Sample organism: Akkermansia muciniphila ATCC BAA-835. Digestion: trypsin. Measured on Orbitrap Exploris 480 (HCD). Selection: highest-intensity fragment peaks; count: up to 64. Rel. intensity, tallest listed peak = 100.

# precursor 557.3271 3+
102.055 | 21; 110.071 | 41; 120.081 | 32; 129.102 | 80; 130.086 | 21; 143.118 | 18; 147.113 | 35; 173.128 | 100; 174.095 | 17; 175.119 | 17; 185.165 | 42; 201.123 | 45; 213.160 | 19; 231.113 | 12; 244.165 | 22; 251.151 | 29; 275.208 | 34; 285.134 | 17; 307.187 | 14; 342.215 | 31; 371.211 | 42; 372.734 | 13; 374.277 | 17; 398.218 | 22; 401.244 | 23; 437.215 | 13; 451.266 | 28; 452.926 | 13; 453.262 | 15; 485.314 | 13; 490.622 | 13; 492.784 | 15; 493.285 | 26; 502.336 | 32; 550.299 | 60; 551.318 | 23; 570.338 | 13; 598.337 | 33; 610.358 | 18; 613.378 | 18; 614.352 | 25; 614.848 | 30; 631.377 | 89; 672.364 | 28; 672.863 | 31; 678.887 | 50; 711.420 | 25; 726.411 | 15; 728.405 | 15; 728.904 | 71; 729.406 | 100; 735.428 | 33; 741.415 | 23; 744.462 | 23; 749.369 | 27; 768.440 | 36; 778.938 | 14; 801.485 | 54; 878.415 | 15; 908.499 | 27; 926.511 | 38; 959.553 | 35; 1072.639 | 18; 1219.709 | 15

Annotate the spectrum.
147.113: y_1
275.208: y_2
374.277: y_3
502.336: y_4
631.377: y_5
744.462: y_6
372.734: y_6(2+)
801.485: y_7
401.244: y_7(2+)
959.553: y_9
1072.639: y_10
1219.709: y_11
610.358: y_11(2+)
678.887: y_12(2+)
452.926: y_12(3+)
735.428: y_13(2+)
490.622: y_13(3+)
201.123: b_2
451.266: b_4
598.337: b_5
711.420: b_6
768.440: b_7
926.511: b_9
129.102: y_1-H2O
130.086: y_1-NH3
485.314: y_4-NH3
614.352: y_5-NH3
307.187: y_5-H2O(2+)
908.499: b_9-H2O
173.128: a_2
570.338: a_5
551.318: precursor-H2O(3+)
251.151: internal LH
285.134: internal HF
398.218: internal LHF
102.055: immonium E
110.071: immonium H
120.081: immonium F
453.262: y_12(3+) iso1

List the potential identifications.
  SLLHFLGTGLEQVKK | 0.99